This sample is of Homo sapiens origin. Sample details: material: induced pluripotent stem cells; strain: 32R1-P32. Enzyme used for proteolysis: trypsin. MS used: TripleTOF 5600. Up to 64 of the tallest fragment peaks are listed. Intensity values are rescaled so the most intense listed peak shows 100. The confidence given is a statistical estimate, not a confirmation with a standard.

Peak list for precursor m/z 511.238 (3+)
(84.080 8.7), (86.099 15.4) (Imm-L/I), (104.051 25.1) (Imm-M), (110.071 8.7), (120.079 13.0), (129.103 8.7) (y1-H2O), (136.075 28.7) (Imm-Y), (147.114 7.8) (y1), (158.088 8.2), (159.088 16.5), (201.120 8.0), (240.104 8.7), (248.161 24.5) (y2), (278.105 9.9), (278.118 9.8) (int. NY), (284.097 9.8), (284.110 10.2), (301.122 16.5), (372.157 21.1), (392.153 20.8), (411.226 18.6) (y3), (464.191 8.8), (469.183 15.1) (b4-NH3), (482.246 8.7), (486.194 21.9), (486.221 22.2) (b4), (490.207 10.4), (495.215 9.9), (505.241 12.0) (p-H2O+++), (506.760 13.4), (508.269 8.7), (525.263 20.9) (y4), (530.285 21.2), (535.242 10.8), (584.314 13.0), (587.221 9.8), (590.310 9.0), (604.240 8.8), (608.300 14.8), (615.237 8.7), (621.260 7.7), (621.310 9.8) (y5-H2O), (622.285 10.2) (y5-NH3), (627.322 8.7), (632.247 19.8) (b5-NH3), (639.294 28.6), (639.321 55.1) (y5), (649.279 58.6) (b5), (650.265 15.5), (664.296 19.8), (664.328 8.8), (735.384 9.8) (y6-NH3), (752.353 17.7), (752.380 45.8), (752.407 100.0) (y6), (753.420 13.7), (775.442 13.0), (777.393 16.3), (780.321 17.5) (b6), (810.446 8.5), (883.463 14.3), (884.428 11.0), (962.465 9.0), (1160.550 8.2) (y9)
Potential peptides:
#1 NAWNYMLNNYTK 99%
Modified residues: none
Chemical formula: C69H98N18O20S
Calculated mass: 1530.6925 Da
Explained intensity: 46%
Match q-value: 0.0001
Species: Homo sapiens
Measured neutral mass: 1530.692 Da
Order not shown by the fragments: N1-W3